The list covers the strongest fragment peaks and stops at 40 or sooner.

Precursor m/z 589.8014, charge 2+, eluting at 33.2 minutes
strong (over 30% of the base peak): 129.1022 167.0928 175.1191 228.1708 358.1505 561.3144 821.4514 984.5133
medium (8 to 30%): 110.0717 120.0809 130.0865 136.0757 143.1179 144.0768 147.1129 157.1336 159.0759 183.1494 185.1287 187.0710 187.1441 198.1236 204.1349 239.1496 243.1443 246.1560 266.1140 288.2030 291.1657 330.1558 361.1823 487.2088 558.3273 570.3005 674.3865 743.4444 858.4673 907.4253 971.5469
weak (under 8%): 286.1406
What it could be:
1. H[Carbamidomethyl]YFSLGEIR	70%
2. [Carbamidomethyl]-HYFSLGEIR	20%
Observed mass: 1177.588 Da
Identified fragments for the leading candidate: 110.0717 imm(H) | 120.0809 imm(F) | 136.0757 imm(Y) | 159.0759 GE-CO internal | 167.0928 a1 | 175.1191 y1 | 187.0710 GE internal | 288.2030 y2 | 330.1558 a2 | 358.1505 b2 | 487.2088 b3-H2O | 674.3865 y6 | 821.4514 y7 | 984.5133 y8

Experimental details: Sample: Equus caballus. Recorded for this sample: material: embryo (conceptus). Peptides were generated by digestion with trypsin. Instrument used: Q Exactive HF. Fragmentation used: HCD.